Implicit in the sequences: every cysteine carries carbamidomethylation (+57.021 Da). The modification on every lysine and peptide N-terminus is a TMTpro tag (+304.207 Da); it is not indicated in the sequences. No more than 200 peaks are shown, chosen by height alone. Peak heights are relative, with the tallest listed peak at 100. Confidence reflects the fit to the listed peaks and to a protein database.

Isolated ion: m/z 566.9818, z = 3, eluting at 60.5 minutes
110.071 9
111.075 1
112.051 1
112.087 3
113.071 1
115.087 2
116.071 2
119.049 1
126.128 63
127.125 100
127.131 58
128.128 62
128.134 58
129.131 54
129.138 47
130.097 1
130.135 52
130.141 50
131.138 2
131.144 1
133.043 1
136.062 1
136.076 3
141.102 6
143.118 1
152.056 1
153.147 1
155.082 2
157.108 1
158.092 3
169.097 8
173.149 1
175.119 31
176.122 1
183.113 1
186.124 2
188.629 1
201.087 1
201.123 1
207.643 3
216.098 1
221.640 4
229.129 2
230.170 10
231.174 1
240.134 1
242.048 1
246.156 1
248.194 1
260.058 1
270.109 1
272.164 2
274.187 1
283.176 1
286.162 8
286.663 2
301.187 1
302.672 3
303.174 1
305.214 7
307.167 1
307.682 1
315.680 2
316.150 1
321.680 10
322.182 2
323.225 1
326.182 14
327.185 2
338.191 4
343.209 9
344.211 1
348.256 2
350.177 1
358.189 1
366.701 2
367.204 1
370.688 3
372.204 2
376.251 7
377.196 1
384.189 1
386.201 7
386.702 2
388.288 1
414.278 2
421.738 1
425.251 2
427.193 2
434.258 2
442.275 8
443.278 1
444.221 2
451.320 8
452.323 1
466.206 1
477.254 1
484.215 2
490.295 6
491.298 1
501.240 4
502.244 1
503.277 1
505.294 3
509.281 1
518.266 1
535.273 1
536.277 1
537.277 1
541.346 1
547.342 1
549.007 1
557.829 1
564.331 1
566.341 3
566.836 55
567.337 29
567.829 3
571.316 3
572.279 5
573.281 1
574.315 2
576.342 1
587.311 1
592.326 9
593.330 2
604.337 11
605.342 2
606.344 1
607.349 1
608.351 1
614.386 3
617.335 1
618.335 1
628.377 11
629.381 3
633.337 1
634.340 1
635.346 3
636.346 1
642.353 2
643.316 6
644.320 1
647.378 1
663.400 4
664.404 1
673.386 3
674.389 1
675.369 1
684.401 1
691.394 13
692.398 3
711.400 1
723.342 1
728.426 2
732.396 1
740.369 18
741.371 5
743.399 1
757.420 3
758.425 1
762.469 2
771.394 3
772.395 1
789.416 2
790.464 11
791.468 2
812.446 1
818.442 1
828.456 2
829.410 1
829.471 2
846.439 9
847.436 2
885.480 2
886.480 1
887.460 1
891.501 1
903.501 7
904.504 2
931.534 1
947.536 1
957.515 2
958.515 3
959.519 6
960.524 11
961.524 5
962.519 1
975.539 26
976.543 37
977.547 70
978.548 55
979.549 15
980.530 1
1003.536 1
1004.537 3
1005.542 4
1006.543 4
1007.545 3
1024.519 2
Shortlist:
- HEAEVTNYK (90%)
Mods: only the fixed ones; Error: +0.1 ppm; Explained intensity: 48%; Bonds covered: 8 of 8; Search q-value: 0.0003; Protein match: A-kinase anchor protein 9 (AKAP9, Q99996); Location: 589-597
Identified fragments: 110.071 (imm(H)) | 111.075 (imm(H)+i) | 126.128 (reporter) | 127.125 (reporter) | 127.131 (reporter) | 128.128 (reporter) | 128.134 (reporter) | 129.131 (reporter) | 129.138 (reporter) | 130.135 (reporter) | 130.141 (reporter) | 131.138 (reporter) | 131.144 (reporter) | 136.076 (imm(Y)) | 221.640 (b1(2+)) | 286.162 (b2(2+)) | 286.663 (b2(2+)+i) | 305.214 (intact tag) | 321.680 (b3(2+)) | 322.182 (b3(2+)+i) | 377.196 (b4-H2O(2+)) | 386.201 (b4(2+)) | 386.702 (b4(2+)+i) | 414.278 (a1) | 442.275 (b1) | 443.278 (b1+i) | 451.320 (y1) | 452.323 (y1+i) | 477.254 (b6-H2O(2+)) | 571.316 (b2) | 614.386 (y2) | 642.353 (b3) | 711.400 (y3-NH3) | 728.426 (y3) | 743.399 (a4) | 771.394 (b4) | 772.395 (b4+i) | 812.446 (y4-NH3) | 829.471 (y4)
Likely also present: AESVVPAR, 2+, precursor 566.84. Ions: 175.119 (y1) | 246.156 (y2) | 343.209 (y3) | 505.294 (b2) | 541.346 (y5) | 592.326 (b3) | 628.377 (y6) | 691.394 (b4) | 757.420 (y7) | 790.464 (b5)

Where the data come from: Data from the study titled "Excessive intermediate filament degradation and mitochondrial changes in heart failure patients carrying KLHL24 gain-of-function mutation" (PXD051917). Organism(s): Homo sapiens. Digestion: trypsin. The instrument in this experiment was Orbitrap Exploris 480; ions were fragmented by HCD.